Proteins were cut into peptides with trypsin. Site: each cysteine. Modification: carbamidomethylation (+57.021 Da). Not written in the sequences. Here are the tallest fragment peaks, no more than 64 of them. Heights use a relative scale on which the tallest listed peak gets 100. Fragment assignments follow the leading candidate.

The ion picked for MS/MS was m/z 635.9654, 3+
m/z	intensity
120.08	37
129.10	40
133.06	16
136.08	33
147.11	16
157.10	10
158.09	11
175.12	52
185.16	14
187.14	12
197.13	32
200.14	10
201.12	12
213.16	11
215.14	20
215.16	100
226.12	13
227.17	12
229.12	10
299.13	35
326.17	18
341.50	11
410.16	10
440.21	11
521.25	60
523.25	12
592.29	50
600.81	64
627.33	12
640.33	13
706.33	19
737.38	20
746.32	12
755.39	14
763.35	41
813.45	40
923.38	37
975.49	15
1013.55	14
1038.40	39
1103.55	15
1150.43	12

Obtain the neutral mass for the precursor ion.
1904.874 Da, calculated as (m/z − 1.00728) × 3.

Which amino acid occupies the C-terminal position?
R (arginine).

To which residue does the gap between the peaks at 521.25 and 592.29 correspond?
Here the gap is 71.04, a match for alanine (A) with its residue mass of 71.04.

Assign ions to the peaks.
  158.09 y1-NH3
  175.12 y1
  187.14 a2
  197.13 b2-H2O
  201.12 int(LD-CO)
  227.17 int(IL)
  229.12 int(LD)
  299.13 int(PSN)
  326.17 b3-H2O
  521.25 y5
  592.29 y6
  640.33 int(PSNILD)
  706.33 y7
  737.38 b7-H2O
  746.32 y8-NH3
  755.39 b7
  763.35 y8
  923.38 y9
  1038.40 y10

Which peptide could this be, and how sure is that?
LTEPSNILDCGNAGTGMR, 0.99

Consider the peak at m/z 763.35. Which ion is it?
m/z 763.35 is identified as y8, representing the last 8 residues (GNAGTGMR), charge 1+.

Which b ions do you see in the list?
b7.